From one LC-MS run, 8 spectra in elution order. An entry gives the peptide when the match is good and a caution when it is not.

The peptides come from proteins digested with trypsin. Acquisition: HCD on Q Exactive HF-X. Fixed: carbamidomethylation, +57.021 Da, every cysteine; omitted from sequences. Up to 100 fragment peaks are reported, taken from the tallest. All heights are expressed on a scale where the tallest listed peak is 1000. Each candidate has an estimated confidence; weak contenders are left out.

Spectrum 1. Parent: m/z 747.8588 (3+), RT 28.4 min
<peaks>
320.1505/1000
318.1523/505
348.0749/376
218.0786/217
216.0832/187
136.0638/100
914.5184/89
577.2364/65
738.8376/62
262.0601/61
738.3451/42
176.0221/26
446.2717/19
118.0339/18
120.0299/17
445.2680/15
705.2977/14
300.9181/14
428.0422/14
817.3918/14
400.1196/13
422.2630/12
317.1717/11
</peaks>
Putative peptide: unidentified

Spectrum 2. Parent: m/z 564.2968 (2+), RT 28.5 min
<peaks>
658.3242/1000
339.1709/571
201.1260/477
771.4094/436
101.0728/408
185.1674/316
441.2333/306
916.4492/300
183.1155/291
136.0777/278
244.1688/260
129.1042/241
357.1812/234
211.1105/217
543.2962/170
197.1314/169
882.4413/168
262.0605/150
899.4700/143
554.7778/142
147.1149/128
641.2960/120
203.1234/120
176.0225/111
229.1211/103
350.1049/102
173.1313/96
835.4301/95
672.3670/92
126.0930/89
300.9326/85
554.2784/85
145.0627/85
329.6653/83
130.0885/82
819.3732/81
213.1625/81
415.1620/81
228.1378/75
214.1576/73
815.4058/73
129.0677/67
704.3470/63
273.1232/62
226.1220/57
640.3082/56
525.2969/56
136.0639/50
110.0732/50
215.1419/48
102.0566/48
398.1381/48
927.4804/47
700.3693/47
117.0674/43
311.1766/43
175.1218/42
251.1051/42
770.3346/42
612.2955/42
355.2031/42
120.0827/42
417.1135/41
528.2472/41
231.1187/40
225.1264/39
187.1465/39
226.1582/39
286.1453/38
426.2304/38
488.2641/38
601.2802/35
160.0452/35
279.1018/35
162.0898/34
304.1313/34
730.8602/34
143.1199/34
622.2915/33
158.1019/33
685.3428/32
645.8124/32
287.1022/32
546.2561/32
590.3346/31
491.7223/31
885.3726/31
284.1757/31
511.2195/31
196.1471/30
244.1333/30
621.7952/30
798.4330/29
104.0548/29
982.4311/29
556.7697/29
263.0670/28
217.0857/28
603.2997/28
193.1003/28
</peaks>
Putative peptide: unidentified

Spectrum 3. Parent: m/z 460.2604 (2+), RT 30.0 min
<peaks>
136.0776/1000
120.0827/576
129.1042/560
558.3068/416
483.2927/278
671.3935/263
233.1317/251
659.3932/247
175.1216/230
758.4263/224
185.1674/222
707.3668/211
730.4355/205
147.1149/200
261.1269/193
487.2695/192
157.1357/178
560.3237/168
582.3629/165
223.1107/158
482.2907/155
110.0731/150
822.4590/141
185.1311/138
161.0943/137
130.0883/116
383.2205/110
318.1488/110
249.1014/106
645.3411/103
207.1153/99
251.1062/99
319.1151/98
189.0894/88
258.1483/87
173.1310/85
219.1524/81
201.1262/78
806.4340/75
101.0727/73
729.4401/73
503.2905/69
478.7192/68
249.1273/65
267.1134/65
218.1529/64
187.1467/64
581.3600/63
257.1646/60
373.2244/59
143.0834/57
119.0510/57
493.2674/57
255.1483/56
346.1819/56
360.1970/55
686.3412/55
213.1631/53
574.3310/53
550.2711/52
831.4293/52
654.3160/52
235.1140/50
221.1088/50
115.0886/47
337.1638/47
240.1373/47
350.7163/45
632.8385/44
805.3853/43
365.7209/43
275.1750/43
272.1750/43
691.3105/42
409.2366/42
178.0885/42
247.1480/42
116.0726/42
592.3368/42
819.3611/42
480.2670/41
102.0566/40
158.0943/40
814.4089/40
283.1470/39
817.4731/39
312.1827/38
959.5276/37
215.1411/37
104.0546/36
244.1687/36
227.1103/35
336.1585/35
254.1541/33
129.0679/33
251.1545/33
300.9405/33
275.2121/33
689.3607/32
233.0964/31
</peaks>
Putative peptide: LM(ox)RENLK
Estimated confidence: 50%
Peak labels:
immonium E	102.0566
immonium M	104.0546
y1-H2O	129.1042
y1-NH3	130.0883
y1	147.1149
a2	233.1317
b2	261.1269
y4	503.2905
y5	659.3932
y6	806.4340

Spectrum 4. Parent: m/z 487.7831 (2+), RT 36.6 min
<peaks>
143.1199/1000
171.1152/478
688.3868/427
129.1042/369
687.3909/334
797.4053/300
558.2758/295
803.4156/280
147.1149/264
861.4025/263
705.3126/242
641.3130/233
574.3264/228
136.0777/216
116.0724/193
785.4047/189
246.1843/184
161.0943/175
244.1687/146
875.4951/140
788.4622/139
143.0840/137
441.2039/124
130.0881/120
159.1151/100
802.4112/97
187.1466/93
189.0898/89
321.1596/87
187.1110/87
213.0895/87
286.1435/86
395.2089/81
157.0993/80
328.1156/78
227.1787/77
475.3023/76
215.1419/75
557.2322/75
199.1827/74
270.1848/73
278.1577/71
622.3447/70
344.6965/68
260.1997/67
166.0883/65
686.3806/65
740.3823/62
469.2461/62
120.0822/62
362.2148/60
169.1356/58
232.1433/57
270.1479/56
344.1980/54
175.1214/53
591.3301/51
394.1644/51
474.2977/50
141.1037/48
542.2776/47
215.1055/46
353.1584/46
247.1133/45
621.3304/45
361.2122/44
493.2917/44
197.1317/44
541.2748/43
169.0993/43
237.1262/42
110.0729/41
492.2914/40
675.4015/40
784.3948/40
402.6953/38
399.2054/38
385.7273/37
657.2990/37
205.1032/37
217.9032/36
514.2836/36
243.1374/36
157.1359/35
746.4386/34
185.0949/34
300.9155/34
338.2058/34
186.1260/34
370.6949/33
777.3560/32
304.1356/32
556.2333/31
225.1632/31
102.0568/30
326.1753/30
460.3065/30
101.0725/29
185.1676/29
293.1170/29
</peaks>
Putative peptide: VSTLGQELK
Estimated confidence: 90%
Stretches of unproven order: T3-L4, G5-E7
Peak labels:
immonium Q	101.0725
immonium E	102.0568
y1-H2O	129.1042
y1-NH3	130.0881
y1	147.1149
a2	159.1151
b2-H2O	169.0993
b2	187.1110
y2	260.1997
b3-H2O	270.1479
y7-H2O^2	385.7273
y5	574.3264
y7	788.4622
y8	875.4951
Another precursor seems to contribute: AVDPDIDVK [z=2] - b2 171.1152, y2 246.1843, b3 286.1435, y3 361.2122, y4 474.2977, y6 686.3806

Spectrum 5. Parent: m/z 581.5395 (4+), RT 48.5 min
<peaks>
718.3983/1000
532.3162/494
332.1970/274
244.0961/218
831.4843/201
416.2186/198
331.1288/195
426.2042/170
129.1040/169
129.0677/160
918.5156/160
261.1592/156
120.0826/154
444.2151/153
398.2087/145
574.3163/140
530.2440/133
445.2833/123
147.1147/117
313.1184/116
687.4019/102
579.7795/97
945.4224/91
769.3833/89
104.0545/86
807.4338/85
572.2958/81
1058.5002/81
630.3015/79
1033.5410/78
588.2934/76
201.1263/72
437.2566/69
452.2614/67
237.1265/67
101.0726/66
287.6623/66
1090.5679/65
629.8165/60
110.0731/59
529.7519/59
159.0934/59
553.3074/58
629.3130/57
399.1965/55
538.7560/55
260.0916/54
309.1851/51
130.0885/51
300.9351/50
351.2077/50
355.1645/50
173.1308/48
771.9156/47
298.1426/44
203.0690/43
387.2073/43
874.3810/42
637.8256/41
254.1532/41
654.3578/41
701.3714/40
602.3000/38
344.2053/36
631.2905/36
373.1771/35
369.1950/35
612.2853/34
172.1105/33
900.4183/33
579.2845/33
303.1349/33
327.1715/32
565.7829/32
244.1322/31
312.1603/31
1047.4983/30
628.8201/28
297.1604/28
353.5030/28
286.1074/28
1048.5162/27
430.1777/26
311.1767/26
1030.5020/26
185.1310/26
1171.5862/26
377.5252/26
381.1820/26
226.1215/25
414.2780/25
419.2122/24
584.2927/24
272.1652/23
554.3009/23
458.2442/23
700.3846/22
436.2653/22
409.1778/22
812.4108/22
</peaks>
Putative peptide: no peptide assigned

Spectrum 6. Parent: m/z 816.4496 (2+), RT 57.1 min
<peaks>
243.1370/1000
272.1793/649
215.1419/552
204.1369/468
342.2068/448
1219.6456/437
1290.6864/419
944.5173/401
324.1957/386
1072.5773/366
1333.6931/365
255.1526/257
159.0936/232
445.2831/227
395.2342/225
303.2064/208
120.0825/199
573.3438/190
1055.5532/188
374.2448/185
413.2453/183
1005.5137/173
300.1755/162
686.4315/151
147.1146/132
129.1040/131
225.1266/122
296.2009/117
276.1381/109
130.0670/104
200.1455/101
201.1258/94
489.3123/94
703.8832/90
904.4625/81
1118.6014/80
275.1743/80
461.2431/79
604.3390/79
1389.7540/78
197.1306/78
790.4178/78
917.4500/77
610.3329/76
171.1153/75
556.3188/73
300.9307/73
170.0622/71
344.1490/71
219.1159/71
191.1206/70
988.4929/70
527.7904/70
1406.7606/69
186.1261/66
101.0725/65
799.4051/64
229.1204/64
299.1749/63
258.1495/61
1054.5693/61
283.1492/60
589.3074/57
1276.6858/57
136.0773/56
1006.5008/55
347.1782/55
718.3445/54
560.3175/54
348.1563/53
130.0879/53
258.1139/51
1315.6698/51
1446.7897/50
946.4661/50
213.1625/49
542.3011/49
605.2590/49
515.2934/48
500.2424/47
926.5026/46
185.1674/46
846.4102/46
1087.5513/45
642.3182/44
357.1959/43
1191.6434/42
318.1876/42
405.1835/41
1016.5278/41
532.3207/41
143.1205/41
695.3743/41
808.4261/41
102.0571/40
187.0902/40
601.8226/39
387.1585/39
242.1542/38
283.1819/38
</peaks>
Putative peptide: ELVAFQEEIQAAVGK
Estimated confidence: 99%
Source protein: Polyribonucleotide nucleotidyltransferase (pnp, A0AAW9JXG9); Location: 213-227; Stretches of unproven order: E1-L2
Peak labels:
immonium Q	101.0725
a1	102.0571
immonium F	120.0825
y1-H2O	129.1040
y1-NH3	130.0879
int VA-CO	143.1205
y1	147.1146
int VA	171.1153
int LV-CO	185.1674
y2-H2O	186.1261
int AF-CO	191.1206
y2	204.1369
int LV	213.1625
a2	215.1419
int AF	219.1159
b2-H2O	225.1266
int IQ	242.1542
b2	243.1370
int QE	258.1139
int FQ	276.1381
int AAVG	299.1749
y3	303.2064
int VAF	318.1876
b3-H2O	324.1957
b3	342.2068
int AFQ	347.1782
y4	374.2448
int QEE	387.1585
b4-H2O	395.2342
int FQE	405.1835
b4	413.2453
y5	445.2831
int QEEI	500.2424
y10-H2O^2	527.7904
a5	532.3207
b5-H2O	542.3011
y6-NH3	556.3188
b5	560.3175
y6	573.3438
y11^2	610.3329
y7	686.4315
b7-H2O	799.4051
y9-H2O	926.5026
y9	944.5173
b8	946.4661
y10-H2O	1054.5693
y10-NH3	1055.5532
y10	1072.5773
y11	1219.6456
y12	1290.6864
y13	1389.7540
Another precursor seems to contribute: WLGGTLTNWDTIQK [z=2] - y2 275.1743, b2 300.1755, b3 357.1959, y4 489.3123, y5 604.3390, y6 790.4178, y7 904.4625, y8 1005.5137, y9 1118.6014, y12 1333.6931

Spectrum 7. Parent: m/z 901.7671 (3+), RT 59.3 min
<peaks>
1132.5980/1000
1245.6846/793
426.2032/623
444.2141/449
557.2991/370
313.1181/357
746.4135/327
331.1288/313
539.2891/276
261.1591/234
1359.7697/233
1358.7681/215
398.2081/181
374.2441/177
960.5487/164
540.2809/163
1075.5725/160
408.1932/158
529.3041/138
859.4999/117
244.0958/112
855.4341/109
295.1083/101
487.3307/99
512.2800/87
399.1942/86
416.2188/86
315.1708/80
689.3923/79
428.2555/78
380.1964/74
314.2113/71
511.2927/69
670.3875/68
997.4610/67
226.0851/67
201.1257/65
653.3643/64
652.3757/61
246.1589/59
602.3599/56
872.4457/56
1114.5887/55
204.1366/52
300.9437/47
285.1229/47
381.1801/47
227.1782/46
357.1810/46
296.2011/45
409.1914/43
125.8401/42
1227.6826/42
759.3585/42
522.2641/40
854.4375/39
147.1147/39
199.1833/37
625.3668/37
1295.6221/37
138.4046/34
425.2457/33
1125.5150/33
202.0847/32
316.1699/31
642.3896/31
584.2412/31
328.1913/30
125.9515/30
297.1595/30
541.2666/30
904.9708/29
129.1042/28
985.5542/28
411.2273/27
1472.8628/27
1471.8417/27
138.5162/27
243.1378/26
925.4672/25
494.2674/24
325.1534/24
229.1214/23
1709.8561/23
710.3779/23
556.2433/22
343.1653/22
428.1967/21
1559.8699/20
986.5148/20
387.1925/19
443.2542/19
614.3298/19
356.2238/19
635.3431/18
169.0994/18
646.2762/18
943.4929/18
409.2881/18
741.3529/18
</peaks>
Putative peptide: AGNSDGVYMVPAFVGLGAPHWDTDAR
Estimated confidence: 40%
Peak labels:
b3-NH3	226.0851
y2	246.1589
b4-NH3	313.1181
b7-NH3	584.2412
y16^2	855.4341
y17^2	904.9708
y8	997.4610
y10	1125.5150
y12	1295.6221
y16	1709.8561
Another precursor seems to contribute: ENSLIIGDTLGSDILGGK [z=2] - y1 147.1147, y2 204.1366, b2 244.0958, y3 261.1591, b3 331.1288, y4 374.2441, b4 444.2141, y5 487.3307, b5 557.2991, y6 602.3599, b6 670.3875, y7 689.3923, y8 746.4135, y9 859.4999, y10 960.5487, y11 1075.5725, y12 1132.5980, y13 1245.6846, y14 1358.7681

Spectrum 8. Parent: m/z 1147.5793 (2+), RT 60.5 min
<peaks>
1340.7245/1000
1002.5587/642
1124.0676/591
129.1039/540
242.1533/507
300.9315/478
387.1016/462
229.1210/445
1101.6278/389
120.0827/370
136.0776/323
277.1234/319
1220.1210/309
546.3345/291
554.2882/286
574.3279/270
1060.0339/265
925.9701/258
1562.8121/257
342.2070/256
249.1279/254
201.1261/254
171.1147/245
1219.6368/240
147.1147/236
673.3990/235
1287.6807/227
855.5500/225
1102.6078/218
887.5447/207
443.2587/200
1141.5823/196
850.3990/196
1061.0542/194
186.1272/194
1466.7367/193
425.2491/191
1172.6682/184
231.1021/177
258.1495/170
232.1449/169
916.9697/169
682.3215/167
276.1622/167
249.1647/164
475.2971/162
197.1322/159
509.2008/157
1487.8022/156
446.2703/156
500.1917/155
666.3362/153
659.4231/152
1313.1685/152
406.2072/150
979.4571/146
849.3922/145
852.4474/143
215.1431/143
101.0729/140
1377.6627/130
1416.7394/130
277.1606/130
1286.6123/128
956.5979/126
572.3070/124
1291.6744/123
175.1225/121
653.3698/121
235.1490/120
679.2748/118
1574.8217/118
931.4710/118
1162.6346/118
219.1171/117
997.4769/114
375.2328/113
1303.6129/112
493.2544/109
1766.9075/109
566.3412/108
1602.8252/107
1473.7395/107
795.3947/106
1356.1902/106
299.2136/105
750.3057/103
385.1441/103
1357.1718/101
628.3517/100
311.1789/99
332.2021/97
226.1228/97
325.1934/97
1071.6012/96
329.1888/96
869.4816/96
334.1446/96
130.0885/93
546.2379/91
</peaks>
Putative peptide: unassigned